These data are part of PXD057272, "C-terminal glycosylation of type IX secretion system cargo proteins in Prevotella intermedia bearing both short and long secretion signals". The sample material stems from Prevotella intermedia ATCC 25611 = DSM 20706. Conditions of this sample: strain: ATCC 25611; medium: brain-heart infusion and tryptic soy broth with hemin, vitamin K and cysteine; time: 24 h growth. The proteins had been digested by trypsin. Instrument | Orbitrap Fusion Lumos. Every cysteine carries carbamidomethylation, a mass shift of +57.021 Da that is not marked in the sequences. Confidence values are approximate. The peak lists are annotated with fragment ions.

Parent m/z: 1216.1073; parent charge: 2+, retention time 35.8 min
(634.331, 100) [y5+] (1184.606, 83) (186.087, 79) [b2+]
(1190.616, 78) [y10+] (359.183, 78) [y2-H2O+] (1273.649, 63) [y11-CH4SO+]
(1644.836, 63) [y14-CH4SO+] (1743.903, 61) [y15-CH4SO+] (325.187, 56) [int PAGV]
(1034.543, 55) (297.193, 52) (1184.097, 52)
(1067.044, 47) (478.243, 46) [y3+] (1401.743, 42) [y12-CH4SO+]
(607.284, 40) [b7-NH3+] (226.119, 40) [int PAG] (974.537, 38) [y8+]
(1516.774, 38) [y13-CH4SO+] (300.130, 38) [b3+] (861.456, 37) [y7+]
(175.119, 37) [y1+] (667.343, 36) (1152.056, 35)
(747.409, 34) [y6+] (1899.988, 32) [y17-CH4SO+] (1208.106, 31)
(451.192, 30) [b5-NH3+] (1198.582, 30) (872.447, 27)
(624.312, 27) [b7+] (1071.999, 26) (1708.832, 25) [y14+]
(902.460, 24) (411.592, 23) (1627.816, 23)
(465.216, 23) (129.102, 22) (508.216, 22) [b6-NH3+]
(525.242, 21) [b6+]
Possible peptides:
* NANPAGVVQDKM[+15.9949]SELNIGVTW[+15.9949]R - 75%
Measured neutral mass: 2430.200 Da